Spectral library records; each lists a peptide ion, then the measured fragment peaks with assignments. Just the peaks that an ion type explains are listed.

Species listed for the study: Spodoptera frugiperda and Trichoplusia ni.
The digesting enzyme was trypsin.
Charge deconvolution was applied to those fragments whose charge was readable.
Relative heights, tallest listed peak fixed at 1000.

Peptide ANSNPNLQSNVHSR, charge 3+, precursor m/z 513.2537
110.071,297 imm H
158.092,127 a2
169.061,473 b2-17
174.087,83 NS-28 internal
175.119,273 y1
184.072,78 NS-18 internal
184.108,169 NP-28 internal
186.087,654 b2
200.109,78 y3(2+)
200.139,152 NL-28 internal
202.082,287 NS internal
212.103,1000 NP internal
228.134,56 NL internal
242.149,49 LQ internal
255.108,105 b3-18
256.091,68 b3-17
262.151,368 y2
273.119,129 b3
325.186,280 PNL internal
370.134,49 b4-17
382.182,69 y3-17
399.209,470 y3
405.205,65 y7-18(2+)
453.243,82 PNLQ internal
498.278,161 y4
612.320,183 y5
699.352,784 y6
810.386,288 y7-17
827.410,546 y7
940.494,481 y8
1037.512,122 y9-17
1054.538,290 y9
1134.567,214 y10-17
1151.590,538 y10
Reliability: 99%

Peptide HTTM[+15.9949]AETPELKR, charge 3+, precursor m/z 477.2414
110.071,778 imm H
112.087,40 imm R-17
158.092,45 y1-17
171.113,32 TP-28 internal
175.119,409 y1
181.096,50 TP-18 internal
199.107,90 TP internal
201.086,55 AE internal
221.103,57 b2-18
227.102,106 PE internal
235.097,48 b4-18(2+)
239.113,153 b2
244.102,79 b4(2+)
303.213,69 y2
322.150,41 b3-18
340.161,38 b3
416.298,193 y3
469.185,47 b4-18
487.195,151 b4
494.236,44 b5-64
527.329,43 y4-18
530.239,51 a5
540.223,50 b5-18
545.343,174 y4
558.229,201 b5
623.279,88 b6-64
625.370,44 y5-17
642.393,1000 y5
669.269,33 b6-18
687.276,110 b6
743.442,165 y6
770.312,56 b7-18
788.323,42 b7
872.479,31 y7
943.521,33 y8
Reliability: 99%

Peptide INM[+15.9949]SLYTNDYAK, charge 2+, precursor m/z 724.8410
129.102,694 y1-18
130.086,299 y1-17
136.076,1000 imm Y
147.113,584 y1
200.139,118 a2
201.124,397 y2-17
211.108,271 b2-17
218.150,285 y2
228.134,526 b2
235.075,150 M[+15.9949]S internal
235.109,144 YA internal
262.086,261 NM[+15.9949] internal
364.190,189 y3-17
381.214,322 y3
444.192,139 b4-18
478.229,306 y4-18
494.188,137 YTND internal
496.241,156 y4
610.283,193 y5
711.331,545 y6
874.393,775 y7
987.479,266 y8
1074.510,417 y9
1157.540,136 y10-64
Reliability: 99%

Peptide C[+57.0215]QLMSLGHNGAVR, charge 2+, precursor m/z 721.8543
110.072,341 imm H
133.043,240 a1
143.118,285 LG-28 internal
158.092,58 y1-17
171.113,53 LG internal
175.120,358 y1
201.123,124 SL internal
242.150,57 QL internal
271.086,73 b2-18
272.069,180 b2-17
289.096,1000 b2
374.186,63 a3
385.153,80 b3-17
402.181,566 b3
402.243,73 y4
516.289,124 y5
653.348,166 y6
710.372,493 y7
823.455,311 y8
910.485,804 y9
1024.499,80 y10-17
1041.526,758 y10
1154.611,546 y11
1265.638,58 y12-17
Reliability: 99%